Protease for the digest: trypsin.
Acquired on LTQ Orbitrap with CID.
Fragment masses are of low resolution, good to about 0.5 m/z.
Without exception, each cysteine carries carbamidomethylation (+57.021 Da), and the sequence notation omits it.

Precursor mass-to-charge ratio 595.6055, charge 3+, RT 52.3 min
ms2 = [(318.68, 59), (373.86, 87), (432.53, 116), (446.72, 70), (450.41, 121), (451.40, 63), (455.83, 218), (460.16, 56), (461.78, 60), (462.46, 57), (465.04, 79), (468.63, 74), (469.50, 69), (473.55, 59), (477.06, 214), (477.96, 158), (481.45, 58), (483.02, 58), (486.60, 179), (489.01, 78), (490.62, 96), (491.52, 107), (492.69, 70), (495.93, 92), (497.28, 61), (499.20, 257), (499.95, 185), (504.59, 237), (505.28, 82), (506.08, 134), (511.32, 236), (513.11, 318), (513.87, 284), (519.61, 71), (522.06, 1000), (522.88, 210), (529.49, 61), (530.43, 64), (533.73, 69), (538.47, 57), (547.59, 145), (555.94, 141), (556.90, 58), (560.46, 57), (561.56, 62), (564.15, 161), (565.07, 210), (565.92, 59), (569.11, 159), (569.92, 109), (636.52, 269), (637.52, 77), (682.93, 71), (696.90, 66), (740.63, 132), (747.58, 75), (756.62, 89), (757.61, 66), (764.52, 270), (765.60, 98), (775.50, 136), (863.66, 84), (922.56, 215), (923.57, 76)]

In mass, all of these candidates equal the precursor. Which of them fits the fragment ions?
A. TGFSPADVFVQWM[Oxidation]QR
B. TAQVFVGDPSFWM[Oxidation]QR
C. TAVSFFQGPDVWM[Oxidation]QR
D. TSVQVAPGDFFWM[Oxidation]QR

Best fit: A
Matched b and y ion counts: 13 for A, 5 for B, 5 for C and 6 for D.

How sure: 99%
Marked peaks: 432.53 = y6^2, 450.41 = y3, 506.08 = y7^2, 511.32 = b10^2, 636.52 = y4, 637.52 = y4 isotope, 696.90 = y11^2, 740.63 = y12^2, 764.52 = y5, 765.60 = y5 isotope, 775.50 = b8, 863.66 = y6, 922.56 = b9, 923.57 = b9 isotope